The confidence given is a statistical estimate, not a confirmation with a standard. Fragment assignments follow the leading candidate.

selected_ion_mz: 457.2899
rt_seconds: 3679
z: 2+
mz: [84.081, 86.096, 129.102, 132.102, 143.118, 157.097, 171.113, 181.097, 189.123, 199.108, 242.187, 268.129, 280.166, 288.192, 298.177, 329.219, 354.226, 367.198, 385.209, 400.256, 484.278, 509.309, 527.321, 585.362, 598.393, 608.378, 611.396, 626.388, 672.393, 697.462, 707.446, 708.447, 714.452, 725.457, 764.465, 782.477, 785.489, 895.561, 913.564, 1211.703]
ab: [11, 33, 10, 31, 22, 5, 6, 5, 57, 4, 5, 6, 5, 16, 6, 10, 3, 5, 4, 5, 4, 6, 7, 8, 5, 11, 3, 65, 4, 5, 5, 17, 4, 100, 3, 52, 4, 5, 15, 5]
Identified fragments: y1 at 132.102 | y2 at 189.123 | y3 at 288.192 | y6 at 585.362 | y7 at 672.393 | b2 at 242.187 | b3 at 329.219 | b5 at 527.321 | b6 at 626.388 | b7 at 725.457 | b8 at 782.477 | y2-18 at 171.113 | b5-18 at 509.309 | b6-18 at 608.378 | b7-18 at 707.446 | b7-18^2 at 354.226 | b8-18 at 764.465 | a6 at 598.393 | a7 at 697.462 | internal-VG-28 at 129.102 | internal-VG at 157.097 | internal-PT-18 at 181.097 | internal-PT at 199.108 | internal-LSP-18 at 280.166 | internal-LSP at 298.177 | internal-SPTV at 385.209 | Imm-K-17 at 84.081 | Imm-L/I at 86.096
ID: KLSPTVVGL
Match probability: 99%
Close rivals: n/a
Calculated mass: 912.5644 Da
Error: +0.9 ppm
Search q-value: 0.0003
From protein: Axin-2 (AXIN2, Q9Y2T1)
Observed mass: 912.565 Da
Residues the ladder does not order: K1-L2, P4-T5

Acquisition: Organism of origin: Homo sapiens. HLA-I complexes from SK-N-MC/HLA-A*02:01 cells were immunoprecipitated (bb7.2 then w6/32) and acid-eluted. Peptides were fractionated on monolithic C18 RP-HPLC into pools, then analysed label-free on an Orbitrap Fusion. Sample preparation did not include digestion with a protease. The spectra were recorded on Orbitrap Fusion.